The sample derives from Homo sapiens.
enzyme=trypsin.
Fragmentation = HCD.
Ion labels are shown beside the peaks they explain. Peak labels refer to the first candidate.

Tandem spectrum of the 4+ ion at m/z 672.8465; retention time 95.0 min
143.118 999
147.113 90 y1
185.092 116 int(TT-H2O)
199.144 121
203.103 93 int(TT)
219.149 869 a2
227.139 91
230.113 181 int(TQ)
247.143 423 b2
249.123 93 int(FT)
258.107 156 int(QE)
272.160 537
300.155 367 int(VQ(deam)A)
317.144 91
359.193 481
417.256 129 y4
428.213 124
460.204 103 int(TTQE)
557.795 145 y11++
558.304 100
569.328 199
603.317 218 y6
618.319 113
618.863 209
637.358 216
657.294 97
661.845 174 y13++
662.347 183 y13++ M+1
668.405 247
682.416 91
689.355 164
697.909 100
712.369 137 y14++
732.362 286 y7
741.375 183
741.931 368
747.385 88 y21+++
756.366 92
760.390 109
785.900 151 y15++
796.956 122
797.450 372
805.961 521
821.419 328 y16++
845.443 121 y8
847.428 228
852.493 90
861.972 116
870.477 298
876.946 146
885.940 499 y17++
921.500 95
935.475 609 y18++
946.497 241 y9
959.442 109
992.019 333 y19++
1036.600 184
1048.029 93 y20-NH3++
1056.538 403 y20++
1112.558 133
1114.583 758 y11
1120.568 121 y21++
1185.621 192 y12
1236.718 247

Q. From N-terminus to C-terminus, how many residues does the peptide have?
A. Number of residues: 25.

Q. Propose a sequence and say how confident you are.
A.
1) VFTTQELVQ(deam)AFTHAPATLEADRGGK | 99%

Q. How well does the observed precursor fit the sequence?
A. Theoretical m/z = 672.8462, thus error = +0.5 ppm.

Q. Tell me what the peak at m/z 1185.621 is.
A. The signal at m/z 1185.621 is annotated y12: the last 12 residues (APATLEADRGGK), charge 1+.

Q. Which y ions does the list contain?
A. y1, y4, y6, y7, y8, y9, y11, y12, y13, y14, y15, y16, y17, y18, y19, y20 and y21.

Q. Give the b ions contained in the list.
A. b2.